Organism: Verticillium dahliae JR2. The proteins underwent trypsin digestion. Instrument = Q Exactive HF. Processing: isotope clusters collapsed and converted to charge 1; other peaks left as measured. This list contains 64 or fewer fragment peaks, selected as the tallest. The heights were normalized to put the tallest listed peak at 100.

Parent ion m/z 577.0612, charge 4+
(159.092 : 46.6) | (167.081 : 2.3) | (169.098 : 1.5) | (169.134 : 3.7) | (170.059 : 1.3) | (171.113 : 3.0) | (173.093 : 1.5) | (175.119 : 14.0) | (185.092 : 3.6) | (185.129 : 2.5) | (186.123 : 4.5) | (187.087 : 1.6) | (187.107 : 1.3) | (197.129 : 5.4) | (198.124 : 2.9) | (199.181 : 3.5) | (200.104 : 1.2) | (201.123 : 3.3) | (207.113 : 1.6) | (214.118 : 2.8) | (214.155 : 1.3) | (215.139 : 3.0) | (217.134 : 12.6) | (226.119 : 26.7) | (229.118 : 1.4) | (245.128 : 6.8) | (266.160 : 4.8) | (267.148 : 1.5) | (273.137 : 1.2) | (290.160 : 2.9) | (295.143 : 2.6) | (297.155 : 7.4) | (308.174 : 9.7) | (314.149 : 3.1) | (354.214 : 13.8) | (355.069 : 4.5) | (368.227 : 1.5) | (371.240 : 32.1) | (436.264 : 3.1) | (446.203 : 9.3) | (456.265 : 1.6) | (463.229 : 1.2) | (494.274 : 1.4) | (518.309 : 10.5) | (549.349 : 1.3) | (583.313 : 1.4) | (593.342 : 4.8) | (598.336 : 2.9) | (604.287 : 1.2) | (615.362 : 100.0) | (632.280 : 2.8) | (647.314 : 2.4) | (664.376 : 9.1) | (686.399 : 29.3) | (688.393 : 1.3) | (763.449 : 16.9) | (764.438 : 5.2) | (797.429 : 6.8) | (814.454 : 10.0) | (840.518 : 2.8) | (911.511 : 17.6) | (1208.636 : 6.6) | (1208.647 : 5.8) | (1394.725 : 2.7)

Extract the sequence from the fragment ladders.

The precursor ion at m/z 577.0612 carries charge 4+, so its neutral mass is 2304.216 Da.

y ions, from the C-terminus, starting at water plus a proton (19.018):
y1 175.119: +156.101 = R
y3 371.240: +196.121 = maybe P + V; order not shown
y4 518.309: +147.069 = F
y5 615.362: +97.053 = P
y6 686.399: +71.037 = A
y7 814.454: +128.055 = Q
y8 911.511: +97.057 = P
Between the last y ion and the whole peptide (MH+): 1393.71 = a gap, left open

b series, reading in from the N-terminus, initial value a proton (1.007):
b2 171.113: +170.106 = maybe A + V, or G + L/I; order not shown
b3 308.174: +137.061 = H
b4 436.264: +128.090 = K
b5 549.349: +113.085 = L/I
b6 664.376: +115.027 = D
b7 763.449: +99.073 = V
b(n) 1208.647: +445.198 = a gap, left open
b(n) 1394.725: +186.078 = W

Result: (170.106 Da)HKLDV(445.198 Da)WPQAPF(196.121 Da)R, incomplete where a mass is shown. Mass does not tell L from I, so L stands for either.

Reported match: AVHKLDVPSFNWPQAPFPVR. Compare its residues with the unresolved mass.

AV accounts for the 170.106 gap (calc. 170.106).
PSFN accounts for the 445.198 gap (calc. 445.196).
PV accounts for the 196.121 gap (calc. 196.121).
Calculated mass 2304.217 Da; observed 2304.216 Da.

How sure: firm
Assignments: 159.09 [immonium W]; 167.08 [int. PS-H2O]; 169.10 [int. AP]; 169.13 [int. VP-CO]; 171.11 [b2]; 175.12 [y1]; 185.09 [int. PS]; 186.12 [y3²⁺]; 197.13 [int. VP]; 198.12 [int. PQ-CO]; 200.10 [int. QA]; 201.12 [int. LD-CO]; 217.13 [int. PF-CO]; 226.12 [int. PQ]; 229.12 [int. LD]; 245.13 [int. PF]; 266.16 [int. HK]; 290.16 [b3-H2O]; 297.16 [int. PQA]; 308.17 [b3]; 354.21 [y3-NH3]; 371.24 [y3]; 436.26 [b4]; 446.20 [int. PSFN]; 456.27 [y8²⁺]; 494.27 [int. HKLD]; 518.31 [y4]; 549.35 [b5]; 598.34 [y5-NH3]; 615.36 [y5]; 632.28 [int. PSFNW]; 664.38 [b6]; 686.40 [y6]; 763.45 [b7]; 797.43 [y7-NH3]; 814.45 [y7]; 911.51 [y8]; 1208.65 [b11]; 1394.73 [b12]